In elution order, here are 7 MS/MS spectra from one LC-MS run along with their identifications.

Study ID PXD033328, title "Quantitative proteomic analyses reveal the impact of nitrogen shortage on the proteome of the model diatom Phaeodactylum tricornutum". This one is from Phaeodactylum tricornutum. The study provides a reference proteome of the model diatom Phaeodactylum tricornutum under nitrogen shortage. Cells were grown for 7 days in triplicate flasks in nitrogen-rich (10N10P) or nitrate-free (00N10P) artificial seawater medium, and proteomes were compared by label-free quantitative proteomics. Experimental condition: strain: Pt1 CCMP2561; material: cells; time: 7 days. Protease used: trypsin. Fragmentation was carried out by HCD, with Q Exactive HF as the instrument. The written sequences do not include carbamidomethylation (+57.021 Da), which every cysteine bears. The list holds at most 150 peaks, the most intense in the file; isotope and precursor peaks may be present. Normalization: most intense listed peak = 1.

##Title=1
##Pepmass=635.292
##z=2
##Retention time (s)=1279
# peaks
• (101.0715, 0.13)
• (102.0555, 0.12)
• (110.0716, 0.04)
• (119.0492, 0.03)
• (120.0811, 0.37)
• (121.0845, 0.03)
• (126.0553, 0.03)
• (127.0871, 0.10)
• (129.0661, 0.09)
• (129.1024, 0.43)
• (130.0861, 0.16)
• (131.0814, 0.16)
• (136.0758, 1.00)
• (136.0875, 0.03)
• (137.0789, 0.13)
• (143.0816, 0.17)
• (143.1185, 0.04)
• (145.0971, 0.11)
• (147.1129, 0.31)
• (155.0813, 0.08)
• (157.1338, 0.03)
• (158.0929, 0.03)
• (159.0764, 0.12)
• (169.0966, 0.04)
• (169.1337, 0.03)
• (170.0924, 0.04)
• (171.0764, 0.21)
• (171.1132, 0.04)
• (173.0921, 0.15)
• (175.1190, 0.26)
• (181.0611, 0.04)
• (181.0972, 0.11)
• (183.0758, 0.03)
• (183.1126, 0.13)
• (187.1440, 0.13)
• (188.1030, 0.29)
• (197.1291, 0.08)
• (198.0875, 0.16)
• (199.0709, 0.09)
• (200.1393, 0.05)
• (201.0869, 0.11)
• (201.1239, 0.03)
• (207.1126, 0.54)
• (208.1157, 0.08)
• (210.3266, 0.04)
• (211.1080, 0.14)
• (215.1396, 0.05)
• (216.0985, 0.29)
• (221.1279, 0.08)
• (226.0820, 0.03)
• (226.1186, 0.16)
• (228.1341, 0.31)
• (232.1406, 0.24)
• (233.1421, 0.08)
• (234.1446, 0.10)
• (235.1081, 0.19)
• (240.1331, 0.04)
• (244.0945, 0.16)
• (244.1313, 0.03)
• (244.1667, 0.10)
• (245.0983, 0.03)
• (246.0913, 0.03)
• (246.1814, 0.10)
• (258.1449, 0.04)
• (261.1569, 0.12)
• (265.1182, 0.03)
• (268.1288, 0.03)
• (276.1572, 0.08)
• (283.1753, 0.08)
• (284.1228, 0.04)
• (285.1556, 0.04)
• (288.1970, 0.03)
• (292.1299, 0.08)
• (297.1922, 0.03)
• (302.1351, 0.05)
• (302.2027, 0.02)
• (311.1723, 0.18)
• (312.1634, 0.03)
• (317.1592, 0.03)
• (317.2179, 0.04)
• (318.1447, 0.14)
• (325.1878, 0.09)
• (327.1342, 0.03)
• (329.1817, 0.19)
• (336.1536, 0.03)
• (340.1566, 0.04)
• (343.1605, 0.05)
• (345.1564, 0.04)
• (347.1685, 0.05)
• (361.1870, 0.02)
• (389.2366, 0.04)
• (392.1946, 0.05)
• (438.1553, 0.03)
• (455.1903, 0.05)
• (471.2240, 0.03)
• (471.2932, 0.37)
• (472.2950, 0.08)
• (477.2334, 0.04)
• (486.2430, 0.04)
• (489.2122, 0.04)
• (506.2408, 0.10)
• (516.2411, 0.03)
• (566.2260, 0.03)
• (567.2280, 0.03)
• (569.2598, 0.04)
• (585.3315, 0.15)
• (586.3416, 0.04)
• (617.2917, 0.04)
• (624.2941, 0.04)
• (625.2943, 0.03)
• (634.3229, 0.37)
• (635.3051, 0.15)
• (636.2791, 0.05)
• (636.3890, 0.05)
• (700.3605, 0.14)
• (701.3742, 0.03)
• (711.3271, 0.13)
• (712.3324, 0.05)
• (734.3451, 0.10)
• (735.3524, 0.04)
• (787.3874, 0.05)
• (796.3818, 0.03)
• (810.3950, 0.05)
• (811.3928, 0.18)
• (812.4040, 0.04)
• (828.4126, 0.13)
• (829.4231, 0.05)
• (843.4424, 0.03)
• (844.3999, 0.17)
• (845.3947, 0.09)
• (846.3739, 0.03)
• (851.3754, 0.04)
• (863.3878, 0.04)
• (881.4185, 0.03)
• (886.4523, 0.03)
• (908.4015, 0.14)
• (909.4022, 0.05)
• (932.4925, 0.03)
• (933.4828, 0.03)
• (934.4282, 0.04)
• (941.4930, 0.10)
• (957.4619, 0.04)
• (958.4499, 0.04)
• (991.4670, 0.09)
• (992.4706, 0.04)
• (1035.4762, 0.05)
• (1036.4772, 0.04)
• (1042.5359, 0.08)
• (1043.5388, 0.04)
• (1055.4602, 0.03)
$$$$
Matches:
  AYTAEVENMNK, firm, 99%
Calculated mass: 1268.5707 Da; Protein match: Uncharacterized protein (PHATRDRAFT_43689, B7FT47); Position in protein: 161-171
Ion assignments:
- 147.11: y1
- 261.16: y2
- 392.19: y3
- 506.24: y4
- 318.14: y5++
- 734.35: y6
- 863.39: y7
- 934.43: y8
- 1035.48: y9
- 235.11: b2
- 336.15: b3
- 129.10: y1-H2O
- 130.09: y1-NH3
- 244.13: y2-NH3
- 489.21: y4-NH3
- 846.37: y7-NH3
- 617.29: b6-H2O
- 207.11: a2
- 284.12: int TAE-H2O
- 302.14: int TAE
- 343.16: int VEN
- 102.06: immonium E
- 136.08: immonium Y
- 137.08: immonium Y iso1
- 208.12: a2 iso1
- 735.35: y6 iso1
- 1036.48: y9 iso1

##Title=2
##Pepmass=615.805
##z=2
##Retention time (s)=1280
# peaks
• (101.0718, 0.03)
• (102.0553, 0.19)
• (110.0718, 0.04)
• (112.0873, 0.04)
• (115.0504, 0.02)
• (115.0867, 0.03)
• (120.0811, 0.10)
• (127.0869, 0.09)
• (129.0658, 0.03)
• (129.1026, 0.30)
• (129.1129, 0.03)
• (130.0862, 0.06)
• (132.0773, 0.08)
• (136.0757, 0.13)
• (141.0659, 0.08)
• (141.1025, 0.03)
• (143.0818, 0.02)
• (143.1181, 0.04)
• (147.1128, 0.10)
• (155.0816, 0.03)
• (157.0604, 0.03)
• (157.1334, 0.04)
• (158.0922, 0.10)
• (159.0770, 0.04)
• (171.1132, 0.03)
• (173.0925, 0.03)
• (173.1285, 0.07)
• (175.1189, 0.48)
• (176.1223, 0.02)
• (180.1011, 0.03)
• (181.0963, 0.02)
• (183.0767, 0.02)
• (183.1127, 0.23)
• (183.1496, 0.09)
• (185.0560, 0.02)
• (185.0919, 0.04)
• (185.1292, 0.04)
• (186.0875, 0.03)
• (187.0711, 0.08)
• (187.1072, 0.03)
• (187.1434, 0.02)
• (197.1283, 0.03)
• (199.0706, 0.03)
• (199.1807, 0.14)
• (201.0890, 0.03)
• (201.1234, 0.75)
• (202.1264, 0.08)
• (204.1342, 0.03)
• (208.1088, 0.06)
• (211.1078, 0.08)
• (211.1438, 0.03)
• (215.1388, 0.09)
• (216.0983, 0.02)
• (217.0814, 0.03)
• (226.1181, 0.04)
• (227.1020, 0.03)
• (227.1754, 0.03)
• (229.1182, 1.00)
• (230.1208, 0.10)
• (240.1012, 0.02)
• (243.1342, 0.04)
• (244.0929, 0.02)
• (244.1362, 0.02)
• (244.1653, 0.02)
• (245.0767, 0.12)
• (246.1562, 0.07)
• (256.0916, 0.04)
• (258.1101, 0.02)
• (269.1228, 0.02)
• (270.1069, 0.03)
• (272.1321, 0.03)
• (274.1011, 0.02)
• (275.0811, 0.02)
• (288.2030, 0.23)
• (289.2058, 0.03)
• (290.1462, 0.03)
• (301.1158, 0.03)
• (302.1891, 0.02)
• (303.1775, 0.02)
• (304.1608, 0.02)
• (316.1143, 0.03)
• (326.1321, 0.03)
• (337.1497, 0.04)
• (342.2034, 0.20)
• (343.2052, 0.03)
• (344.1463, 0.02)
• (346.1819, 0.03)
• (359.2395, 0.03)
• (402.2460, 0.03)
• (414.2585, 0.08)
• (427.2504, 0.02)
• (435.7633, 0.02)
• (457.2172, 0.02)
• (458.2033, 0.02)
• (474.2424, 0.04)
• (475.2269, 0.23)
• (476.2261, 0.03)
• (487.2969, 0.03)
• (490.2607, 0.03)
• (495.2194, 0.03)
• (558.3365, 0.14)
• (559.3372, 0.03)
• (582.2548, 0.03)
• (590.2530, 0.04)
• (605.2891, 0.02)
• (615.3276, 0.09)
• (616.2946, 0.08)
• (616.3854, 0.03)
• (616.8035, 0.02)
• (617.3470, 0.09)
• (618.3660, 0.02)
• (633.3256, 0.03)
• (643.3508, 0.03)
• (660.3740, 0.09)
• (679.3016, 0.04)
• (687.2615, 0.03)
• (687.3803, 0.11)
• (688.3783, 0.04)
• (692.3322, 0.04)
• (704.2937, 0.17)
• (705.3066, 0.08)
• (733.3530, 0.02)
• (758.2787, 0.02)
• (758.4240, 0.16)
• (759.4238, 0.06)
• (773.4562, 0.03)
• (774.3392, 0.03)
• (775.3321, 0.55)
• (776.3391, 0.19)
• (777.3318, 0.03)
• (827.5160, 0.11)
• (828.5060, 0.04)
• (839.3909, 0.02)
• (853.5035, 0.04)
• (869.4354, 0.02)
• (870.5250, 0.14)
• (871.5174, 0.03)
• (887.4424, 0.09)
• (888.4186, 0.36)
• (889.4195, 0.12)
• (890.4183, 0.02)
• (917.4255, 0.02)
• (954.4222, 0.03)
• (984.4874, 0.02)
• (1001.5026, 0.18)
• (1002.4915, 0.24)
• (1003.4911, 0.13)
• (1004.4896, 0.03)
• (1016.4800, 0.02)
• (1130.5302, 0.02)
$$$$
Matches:
  EVDEAEAQLAR, good, 90%
Calculated mass: 1229.5888 Da; Protein match: Uncharacterized protein (PTTT1_LOCUS32955, A0A8J9TGE7); Position in protein: 5-15
Ion assignments:
- 175.12: y1
- 246.16: y2
- 359.24: y3
- 487.30: y4
- 558.34: y5
- 687.38: y6
- 758.42: y7
- 1002.49: y9
- 229.12: b2
- 344.15: b3
- 158.09: y1-NH3
- 869.44: y8-H2O
- 984.49: y9-H2O
- 211.11: b2-H2O
- 326.13: b3-H2O
- 102.06: a1
- 201.12: a2
- 316.11: int DEA
- 101.07: immonium Q
- 112.09: immonium R-NH3
- 129.11: immonium R
- 176.12: y1 iso1
- 202.13: a2 iso1
- 230.12: b2 iso1
- 559.34: y5 iso1
- 688.38: y6 iso1
- 759.42: y7 iso1
- 1003.49: y9 iso1
- 1004.49: y9 iso2

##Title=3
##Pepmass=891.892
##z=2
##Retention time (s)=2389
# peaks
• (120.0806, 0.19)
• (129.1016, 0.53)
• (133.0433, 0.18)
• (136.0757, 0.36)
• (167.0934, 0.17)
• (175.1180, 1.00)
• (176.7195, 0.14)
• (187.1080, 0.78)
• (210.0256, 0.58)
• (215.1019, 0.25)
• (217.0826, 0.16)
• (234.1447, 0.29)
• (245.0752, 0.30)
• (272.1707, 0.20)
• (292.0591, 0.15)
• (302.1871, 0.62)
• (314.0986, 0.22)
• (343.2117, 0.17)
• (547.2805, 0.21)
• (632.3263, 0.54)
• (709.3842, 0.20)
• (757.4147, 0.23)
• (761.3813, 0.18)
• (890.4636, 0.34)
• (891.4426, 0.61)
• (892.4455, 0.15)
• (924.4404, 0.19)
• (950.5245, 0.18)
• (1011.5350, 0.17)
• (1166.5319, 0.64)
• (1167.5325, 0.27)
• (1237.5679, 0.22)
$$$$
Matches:
  DVDESAGNAYETLNER, good, 90%
Calculated mass: 1781.7704 Da; Protein match: Uncharacterized protein (PHATRDRAFT_33842, B7FU09); Position in protein: 143-158
Ion assignments:
- 175.12: y1
- 632.33: y5
- 761.38: y6
- 924.44: y7
- 1166.53: y10
- 1237.57: y11
- 215.10: b2
- 187.11: a2
- 217.08: int ES
- 245.08: int DE
- 136.08: immonium Y
- 1167.53: y10 iso1

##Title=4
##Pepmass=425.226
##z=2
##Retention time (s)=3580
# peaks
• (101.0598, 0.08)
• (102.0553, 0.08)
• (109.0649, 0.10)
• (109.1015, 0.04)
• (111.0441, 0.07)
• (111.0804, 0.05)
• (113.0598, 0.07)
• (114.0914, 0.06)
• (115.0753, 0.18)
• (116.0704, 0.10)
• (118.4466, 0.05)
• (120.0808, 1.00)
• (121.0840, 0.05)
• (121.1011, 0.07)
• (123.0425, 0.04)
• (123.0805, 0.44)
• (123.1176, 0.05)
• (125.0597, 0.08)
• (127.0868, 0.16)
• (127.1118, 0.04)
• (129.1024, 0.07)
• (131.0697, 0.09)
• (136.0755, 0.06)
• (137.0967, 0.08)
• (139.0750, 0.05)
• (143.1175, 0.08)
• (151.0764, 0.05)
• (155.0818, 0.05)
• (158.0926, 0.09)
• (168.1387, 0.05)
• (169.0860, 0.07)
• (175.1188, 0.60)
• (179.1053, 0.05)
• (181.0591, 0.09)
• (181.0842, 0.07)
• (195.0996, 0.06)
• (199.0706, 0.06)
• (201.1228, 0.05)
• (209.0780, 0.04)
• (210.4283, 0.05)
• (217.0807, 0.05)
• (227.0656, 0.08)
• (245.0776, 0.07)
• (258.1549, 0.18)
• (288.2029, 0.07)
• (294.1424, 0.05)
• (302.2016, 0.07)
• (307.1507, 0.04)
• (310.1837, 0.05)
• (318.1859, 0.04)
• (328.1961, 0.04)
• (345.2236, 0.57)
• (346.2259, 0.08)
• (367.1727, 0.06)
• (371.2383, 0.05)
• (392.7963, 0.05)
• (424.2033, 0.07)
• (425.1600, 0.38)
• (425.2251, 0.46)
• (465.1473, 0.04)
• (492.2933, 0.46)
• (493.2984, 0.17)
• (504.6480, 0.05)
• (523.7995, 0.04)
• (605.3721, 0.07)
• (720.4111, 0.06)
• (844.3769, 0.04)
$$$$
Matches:
  EDLFGLR, firm, 99%
Calculated mass: 848.4392 Da; Protein match: palmitoyl-CoA hydrolase (PTTT1_LOCUS44562, A0A8J9TW79); Position in protein: 257-263
Ion assignments:
- 175.12: y1
- 288.20: y2
- 345.22: y3
- 492.29: y4
- 605.37: y5
- 720.41: y6
- 245.08: b2
- 158.09: y1-NH3
- 328.20: y3-NH3
- 227.07: b2-H2O
- 102.06: a1
- 217.08: a2
- 425.23: prec++
- 120.08: immonium F
- 121.08: immonium F iso1
- 346.23: y3 iso1
- 493.30: y4 iso1

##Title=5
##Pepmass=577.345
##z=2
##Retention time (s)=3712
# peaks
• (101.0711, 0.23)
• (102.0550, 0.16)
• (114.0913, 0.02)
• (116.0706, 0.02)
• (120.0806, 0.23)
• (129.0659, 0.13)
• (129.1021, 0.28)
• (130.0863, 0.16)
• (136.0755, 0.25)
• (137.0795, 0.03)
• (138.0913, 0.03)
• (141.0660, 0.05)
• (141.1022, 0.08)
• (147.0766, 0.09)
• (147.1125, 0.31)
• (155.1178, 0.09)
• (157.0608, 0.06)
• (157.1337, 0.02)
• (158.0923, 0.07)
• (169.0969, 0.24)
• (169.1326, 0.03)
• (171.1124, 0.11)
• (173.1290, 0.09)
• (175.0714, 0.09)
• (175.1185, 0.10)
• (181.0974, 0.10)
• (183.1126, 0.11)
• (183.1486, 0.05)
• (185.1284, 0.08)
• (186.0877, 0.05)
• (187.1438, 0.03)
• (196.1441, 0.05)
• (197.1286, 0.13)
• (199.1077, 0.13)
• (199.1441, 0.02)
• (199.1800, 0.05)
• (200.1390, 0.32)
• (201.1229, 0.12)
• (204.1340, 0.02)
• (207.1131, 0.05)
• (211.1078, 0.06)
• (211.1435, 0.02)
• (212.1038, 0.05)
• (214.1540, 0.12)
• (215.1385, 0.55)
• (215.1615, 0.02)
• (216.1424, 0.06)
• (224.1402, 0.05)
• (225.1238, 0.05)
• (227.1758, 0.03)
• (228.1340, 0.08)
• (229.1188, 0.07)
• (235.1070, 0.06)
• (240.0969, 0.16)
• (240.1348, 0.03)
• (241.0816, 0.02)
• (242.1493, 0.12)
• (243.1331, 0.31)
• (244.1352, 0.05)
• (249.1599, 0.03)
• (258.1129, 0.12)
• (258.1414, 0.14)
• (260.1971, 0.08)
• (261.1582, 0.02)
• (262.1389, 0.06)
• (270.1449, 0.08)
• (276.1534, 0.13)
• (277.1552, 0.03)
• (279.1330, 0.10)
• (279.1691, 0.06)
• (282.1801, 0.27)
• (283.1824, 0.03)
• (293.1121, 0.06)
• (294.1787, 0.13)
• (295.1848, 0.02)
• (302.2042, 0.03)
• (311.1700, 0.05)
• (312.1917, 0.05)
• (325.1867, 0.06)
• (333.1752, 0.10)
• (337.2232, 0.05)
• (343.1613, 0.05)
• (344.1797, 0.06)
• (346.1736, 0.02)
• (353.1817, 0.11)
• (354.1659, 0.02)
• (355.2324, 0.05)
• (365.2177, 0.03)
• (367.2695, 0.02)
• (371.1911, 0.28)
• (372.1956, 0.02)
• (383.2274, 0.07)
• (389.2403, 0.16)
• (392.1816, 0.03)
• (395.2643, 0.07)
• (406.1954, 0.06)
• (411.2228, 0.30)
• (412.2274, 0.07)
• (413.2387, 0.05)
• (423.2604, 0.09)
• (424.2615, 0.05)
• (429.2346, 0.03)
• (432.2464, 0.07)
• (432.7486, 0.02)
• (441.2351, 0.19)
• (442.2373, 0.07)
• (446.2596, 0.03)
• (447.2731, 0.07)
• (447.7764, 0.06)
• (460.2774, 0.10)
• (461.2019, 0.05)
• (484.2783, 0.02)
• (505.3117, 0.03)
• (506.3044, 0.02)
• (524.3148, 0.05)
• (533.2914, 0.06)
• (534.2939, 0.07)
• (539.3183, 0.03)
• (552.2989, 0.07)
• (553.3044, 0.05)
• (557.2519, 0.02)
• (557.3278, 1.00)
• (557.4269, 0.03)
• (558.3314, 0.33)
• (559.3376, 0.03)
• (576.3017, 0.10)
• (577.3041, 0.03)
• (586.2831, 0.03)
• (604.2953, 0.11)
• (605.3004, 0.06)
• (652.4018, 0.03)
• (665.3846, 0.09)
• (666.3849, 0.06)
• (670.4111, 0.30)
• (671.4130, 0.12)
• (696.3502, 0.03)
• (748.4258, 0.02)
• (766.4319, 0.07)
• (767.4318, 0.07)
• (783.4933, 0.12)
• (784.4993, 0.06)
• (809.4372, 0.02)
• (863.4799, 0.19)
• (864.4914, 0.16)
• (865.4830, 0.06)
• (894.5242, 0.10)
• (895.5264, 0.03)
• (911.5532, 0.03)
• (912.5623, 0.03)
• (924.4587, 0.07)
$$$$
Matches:
  IEQILPALEK, firm, 99%
Calculated mass: 1152.6754 Da; Protein match: Uncharacterized protein (PTTT1_LOCUS25444, A0A8J9X4F5); Position in protein: 35-44
Ion assignments:
- 147.11: y1
- 276.15: y2
- 389.24: y3
- 460.28: y4
- 557.33: y5
- 279.17: y5++
- 670.41: y6
- 783.49: y7
- 911.55: y8
- 243.13: b2
- 371.19: b3
- 484.28: b4
- 129.10: y1-H2O
- 130.09: y1-NH3
- 258.14: y2-H2O
- 539.32: y5-H2O
- 652.40: y6-H2O
- 894.52: y8-NH3
- 447.27: y8-H2O++
- 225.12: b2-H2O
- 353.18: b3-H2O
- 354.17: b3-NH3
- 748.43: b7-NH3
- 215.14: a2
- 282.18: int LPA
- 355.23: int QIL
- 395.26: int ILPA
- 411.22: int PALE
- 101.07: immonium Q
- 102.06: immonium E
- 216.14: a2 iso1
- 244.14: b2 iso1
- 277.16: y2 iso1
- 283.18: int LPA iso1
- 372.20: b3 iso1
- 412.23: int PALE iso1
- 447.78: y8-H2O++ iso1
- 558.33: y5 iso1
- 559.34: y5 iso2
- 671.41: y6 iso1
- 784.50: y7 iso1
- 895.53: y8-NH3 iso1
- 912.56: y8 iso1
Further peaks fit a co-eluting peptide: SSIPTIEYLK [z=2] - b2 175.07, y2 260.20, y3 423.26, y4 552.30, y5 665.38, y6 766.43, y7 863.48

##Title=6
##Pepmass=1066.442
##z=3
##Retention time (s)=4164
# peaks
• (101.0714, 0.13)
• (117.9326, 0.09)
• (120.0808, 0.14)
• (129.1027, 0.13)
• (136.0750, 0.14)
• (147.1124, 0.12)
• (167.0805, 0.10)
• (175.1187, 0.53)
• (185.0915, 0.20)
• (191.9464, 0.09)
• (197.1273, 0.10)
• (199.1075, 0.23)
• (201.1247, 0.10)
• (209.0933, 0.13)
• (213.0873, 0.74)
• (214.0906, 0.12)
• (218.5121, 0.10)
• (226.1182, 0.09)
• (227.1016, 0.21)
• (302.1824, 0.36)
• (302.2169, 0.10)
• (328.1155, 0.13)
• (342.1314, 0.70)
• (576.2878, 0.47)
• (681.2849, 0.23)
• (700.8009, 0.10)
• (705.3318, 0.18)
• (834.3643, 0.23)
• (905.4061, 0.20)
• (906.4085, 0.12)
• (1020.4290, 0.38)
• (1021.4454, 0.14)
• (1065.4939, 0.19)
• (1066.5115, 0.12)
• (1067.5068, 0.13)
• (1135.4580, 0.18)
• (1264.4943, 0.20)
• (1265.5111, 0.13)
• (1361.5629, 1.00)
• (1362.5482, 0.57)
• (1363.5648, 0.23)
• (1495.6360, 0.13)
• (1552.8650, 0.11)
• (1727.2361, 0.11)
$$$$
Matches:
  NKEEFFNENDLDPDEPEDDAEESWQR, good, 90%
Calculated mass: 3196.3017 Da; Protein match: Uncharacterized protein (PHATRDRAFT_48533, B7G7K9); Position in protein: 182-207
Ion assignments:
- 175.12: y1
- 576.29: y4
- 705.33: y5
- 834.36: y6
- 905.41: y7
- 1020.43: y8
- 1135.46: y9
- 1264.49: y10
- 1361.56: y11
- 681.28: y11++
- 1495.64: b12
- 226.12: b2-NH3
- 1021.45: b8-NH3
- 185.09: int DP-CO
- 199.11: int EP-CO
- 209.09: int EP-H2O
- 213.09: int DP
- 227.10: int EP
- 328.12: int DPD
- 342.13: int PDE
- 101.07: immonium Q
- 120.08: immonium F
- 214.09: int DP iso1
- 906.41: y7 iso1

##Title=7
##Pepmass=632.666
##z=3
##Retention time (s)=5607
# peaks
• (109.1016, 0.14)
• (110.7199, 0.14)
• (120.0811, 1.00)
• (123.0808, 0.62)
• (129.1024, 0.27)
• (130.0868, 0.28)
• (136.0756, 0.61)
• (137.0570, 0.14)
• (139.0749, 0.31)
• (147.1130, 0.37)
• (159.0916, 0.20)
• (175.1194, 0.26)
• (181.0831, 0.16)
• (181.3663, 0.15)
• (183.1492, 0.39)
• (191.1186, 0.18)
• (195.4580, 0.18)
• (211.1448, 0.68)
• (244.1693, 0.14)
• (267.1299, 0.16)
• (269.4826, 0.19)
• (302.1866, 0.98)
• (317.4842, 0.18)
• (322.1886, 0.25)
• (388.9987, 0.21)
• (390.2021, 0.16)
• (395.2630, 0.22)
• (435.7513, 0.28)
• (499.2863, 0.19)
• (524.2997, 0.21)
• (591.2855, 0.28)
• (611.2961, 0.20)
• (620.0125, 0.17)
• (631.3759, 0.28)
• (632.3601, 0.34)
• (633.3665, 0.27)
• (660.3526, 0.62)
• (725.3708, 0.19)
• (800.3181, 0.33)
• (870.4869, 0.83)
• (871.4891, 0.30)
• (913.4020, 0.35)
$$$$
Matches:
  IPLAECNDIPLVDDALK, good, 90%
Calculated mass: 1894.9710 Da; Protein match: Elongation factor G, mitochondrial (PHATRDRAFT_11189, B7FVU7); Position in protein: 218-234
Ion assignments:
- 147.11: y1
- 660.35: y6
- 870.49: y8
- 435.75: y8++
- 211.14: b2
- 395.26: b4
- 524.30: b5
- 913.40: b8
- 129.10: y1-H2O
- 130.09: y1-NH3
- 183.15: a2
- 611.30: int PLVDDA
- 871.49: y8 iso1